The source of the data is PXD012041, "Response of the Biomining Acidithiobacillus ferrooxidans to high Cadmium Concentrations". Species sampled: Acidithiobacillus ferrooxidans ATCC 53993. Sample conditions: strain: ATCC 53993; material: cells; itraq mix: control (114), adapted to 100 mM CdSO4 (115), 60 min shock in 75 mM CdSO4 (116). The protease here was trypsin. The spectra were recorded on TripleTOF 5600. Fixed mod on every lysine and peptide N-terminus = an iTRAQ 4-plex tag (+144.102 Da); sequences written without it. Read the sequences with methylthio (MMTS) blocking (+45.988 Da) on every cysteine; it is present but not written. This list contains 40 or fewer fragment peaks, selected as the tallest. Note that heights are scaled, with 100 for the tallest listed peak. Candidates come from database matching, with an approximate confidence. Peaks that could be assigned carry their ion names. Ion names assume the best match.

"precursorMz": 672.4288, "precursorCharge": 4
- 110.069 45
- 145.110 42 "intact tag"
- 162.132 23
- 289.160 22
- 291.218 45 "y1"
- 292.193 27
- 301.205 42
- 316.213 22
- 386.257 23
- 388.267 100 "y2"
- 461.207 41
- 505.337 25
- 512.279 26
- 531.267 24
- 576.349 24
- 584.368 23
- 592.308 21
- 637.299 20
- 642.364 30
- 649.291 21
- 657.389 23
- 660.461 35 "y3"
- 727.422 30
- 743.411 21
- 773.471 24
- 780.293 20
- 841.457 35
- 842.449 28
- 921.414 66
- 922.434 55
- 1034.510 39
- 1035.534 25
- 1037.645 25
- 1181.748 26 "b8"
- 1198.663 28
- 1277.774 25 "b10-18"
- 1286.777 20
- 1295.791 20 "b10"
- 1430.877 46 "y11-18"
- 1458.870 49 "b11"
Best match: ILGRPIKDGGYIAGTIIKPK
Match confidence: probable
Modifications: only the fixed ones; Formula: C114[13C]12H216N30[15N]4O29; Monoisotopic mass: 2685.6756 Da; Matched intensity: 30%; Bonds covered: 6 of 19; Residues whose order the peaks leave open: I1-D8, I12-I17